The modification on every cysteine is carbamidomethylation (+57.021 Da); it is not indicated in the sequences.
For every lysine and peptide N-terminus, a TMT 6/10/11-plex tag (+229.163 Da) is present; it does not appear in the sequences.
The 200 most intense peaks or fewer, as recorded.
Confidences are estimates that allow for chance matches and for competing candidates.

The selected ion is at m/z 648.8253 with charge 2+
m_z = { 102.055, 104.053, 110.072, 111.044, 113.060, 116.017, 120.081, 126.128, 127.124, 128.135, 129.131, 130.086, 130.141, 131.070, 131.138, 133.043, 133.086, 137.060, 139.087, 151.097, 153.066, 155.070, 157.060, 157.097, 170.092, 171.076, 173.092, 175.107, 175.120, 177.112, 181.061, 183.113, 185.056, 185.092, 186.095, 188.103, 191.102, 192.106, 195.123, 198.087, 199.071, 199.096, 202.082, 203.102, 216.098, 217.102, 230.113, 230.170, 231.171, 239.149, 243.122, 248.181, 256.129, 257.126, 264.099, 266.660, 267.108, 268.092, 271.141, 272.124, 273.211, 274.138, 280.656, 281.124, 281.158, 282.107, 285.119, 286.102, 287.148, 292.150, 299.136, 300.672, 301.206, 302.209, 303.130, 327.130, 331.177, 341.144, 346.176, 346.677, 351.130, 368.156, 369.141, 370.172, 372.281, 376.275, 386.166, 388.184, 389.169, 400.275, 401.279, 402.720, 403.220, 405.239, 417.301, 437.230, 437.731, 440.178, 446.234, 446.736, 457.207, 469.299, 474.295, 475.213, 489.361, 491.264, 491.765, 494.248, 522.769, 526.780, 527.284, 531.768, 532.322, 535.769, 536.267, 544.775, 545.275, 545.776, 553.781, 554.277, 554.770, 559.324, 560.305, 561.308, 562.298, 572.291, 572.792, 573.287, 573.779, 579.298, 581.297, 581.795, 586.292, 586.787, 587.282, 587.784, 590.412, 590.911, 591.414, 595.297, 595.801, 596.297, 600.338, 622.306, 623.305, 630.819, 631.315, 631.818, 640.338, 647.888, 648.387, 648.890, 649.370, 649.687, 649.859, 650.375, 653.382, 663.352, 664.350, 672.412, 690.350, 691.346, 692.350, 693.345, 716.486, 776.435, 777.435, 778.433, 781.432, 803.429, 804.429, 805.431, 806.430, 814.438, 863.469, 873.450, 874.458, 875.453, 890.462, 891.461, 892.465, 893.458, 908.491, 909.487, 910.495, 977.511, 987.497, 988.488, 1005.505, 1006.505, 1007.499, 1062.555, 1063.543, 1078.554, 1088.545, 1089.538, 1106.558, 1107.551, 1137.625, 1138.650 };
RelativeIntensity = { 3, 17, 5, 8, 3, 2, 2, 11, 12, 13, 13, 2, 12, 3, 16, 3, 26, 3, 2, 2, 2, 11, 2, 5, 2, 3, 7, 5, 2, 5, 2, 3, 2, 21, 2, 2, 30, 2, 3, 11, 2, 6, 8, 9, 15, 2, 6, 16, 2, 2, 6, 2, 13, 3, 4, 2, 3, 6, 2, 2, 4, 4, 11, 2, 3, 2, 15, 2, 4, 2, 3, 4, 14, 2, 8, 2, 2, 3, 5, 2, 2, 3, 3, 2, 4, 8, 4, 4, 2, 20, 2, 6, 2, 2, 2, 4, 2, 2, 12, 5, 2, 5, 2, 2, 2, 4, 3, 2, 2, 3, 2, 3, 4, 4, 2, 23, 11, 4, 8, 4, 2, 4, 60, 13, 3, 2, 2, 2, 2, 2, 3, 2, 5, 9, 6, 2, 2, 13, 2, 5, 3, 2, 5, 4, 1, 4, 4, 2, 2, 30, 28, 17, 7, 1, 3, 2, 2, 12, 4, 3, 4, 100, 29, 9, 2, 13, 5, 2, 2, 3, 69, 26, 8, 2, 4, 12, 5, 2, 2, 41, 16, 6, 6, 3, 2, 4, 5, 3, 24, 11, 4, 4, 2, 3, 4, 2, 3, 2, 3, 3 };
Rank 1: AVCMLSNTTA
Match confidence: 0.99
Calculated mass: 1295.6416 Da
Error: -4.3 ppm
Bond coverage: 8 of 9
Precursor neutral mass: 1295.636 Da
Cleavage: one end was not made by the enzyme
Order taken from the database: T9-A10
Annotation:
Imm-M 104.053
tag reporter 126.128
tag reporter 127.124
tag reporter 128.135
tag reporter 129.131
tag reporter 130.141
tag reporter 131.138
Imm-C(cam) 133.043
y2-H2O 173.092
int TT-CO 175.107
int TT-H2O 185.092
int TT-H2O 13C 186.095
int NT-CO 188.103
y2 191.102
y2 13C 192.106
int NT-H2O 198.087
int SN 202.082
int TT 203.102
int NT 216.098
int NT 13C 217.102
tag ion 230.170
tag ion 13C 231.171
a1 273.211
y3-H2O 274.138
int SNT-H2O 285.119
y3 292.150
b1 301.206
b1 13C 302.209
int SNT 303.130
a2 372.281
y4-H2O 388.184
y4-NH3 389.169
b2 400.275
b2 13C 401.279
y5-H2O 475.213
b3 560.305
b3 13C 561.308
a4 663.352
a4 13C 664.350
b4 691.346
b4 13C 692.350
a5 776.435
a5 13C 777.435
a5 13C2 778.433
b5 804.429
b5 13C 805.431
b5 13C2 806.430
a6 863.469
b6-H2O 873.450
b6-H2O 13C 874.458
b6 891.461
b6 13C 892.465
a7 977.511
b7-H2O 987.497
b7 1005.505
b7 13C 1006.505
b7 13C2 1007.499
a8 1078.554
b8-H2O 1088.545
b8 1106.558

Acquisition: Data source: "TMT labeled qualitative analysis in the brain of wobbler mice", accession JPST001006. Biological source: Mus musculus. Experimental condition: material: brain; tmt mix: wobbler and wild type; fraction: 12. The digestion used trypsin. Acquisition instrument: Q Exactive.